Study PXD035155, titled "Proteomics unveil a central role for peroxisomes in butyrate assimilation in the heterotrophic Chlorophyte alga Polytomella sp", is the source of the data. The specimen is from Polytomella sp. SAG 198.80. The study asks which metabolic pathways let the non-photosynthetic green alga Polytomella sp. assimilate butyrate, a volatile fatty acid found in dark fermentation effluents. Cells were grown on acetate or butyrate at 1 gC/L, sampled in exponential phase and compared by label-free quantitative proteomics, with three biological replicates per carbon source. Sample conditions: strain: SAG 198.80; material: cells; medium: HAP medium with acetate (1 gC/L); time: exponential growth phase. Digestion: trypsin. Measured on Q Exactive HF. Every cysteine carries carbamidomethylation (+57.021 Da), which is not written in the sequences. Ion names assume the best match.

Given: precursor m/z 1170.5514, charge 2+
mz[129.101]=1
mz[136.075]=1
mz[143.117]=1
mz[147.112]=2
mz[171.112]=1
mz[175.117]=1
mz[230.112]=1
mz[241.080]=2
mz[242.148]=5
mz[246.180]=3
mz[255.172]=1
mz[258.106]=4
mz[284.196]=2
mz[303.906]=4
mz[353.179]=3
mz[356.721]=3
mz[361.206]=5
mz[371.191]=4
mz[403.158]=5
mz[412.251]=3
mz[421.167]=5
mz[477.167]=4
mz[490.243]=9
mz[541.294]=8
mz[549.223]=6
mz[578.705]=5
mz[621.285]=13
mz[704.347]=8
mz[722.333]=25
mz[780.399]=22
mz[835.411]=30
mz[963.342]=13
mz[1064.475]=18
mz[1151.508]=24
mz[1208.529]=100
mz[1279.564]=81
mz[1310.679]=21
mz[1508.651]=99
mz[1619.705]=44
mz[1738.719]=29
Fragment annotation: 129.101 [y1-H2O+], 136.075 [imm(Y)], 143.117 [a2+], 147.112 [y1+], 171.112 [b2+], 230.112 [internal QT], 242.148 [internal IQ], 246.180 [y2+], 258.106 [internal QE], 284.196 [b3+], 353.179 [internal IQE-H2O], 361.206 [y3+], 371.191 [internal IQE], 403.158 [internal QEY-H2O], 412.251 [b4+], 421.167 [internal QEY], 490.243 [y4+], 541.294 [b5+], 549.223 [internal QEYQ], 621.285 [y5+], 704.347 [b6+], 722.333 [y6+], 835.411 [y7+], 1064.475 [y10+], 1151.508 [y11+], 1208.529 [y12+], 1279.564 [y13+], 1508.651 [y15+], 1619.705 [y16-NH3+]
Plausible peptides:
#1 GIIQEYQTQAGSGGDITMEDVK: very strong, 99%
PTMs: none
Precursor mass error: -2.9 ppm
Explained intensity: 83%
Cleavages seen: 17 of 21
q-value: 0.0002